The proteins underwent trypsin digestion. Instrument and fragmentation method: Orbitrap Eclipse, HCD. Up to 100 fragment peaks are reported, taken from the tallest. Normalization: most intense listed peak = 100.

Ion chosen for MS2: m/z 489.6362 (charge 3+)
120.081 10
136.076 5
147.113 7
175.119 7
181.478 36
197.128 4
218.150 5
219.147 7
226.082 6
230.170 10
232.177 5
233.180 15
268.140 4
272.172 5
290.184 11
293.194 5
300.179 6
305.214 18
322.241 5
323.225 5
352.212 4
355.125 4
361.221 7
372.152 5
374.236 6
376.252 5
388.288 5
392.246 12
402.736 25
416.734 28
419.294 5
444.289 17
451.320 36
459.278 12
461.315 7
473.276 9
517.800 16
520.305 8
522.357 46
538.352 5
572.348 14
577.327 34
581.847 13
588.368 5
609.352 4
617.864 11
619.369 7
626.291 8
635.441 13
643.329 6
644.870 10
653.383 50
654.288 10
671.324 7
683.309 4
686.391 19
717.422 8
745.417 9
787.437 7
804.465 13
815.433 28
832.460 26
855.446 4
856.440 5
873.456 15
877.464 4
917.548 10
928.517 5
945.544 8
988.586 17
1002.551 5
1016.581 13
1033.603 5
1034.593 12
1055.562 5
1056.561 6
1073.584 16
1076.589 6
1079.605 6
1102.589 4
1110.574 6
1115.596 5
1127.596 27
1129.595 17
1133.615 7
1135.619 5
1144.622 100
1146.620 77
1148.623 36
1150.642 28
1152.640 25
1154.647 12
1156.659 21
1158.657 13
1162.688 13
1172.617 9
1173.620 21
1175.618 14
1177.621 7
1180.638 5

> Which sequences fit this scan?
  (tmtpro)-RQNEIAK(tmtpro) | 99%

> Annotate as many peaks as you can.
- tag ion, 305.21
- b3^2, 352.21
- int QNE, 372.15
- y4-NH3^2, 374.24
- b4^2, 416.73
- y1, 451.32
- b1, 461.32
- b5^2, 473.28
- y2, 522.36
- b2-NH3, 572.35
- y3, 635.44
- b3-NH3, 686.39
- a4, 804.47
- b4-NH3, 815.43
- b4, 832.46
- a5, 917.55
- b5-NH3, 928.52
- b5, 945.54
- a6, 988.59
- b6, 1016.58

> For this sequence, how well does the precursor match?
Calculated m/z 489.6360 implies an error of +0.4 ppm.

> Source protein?
Structural maintenance of chromosomes protein 1A (SMC1A, Q14683, Homo sapiens), residues 799 to 805; it is shared, with other genes numbering 1.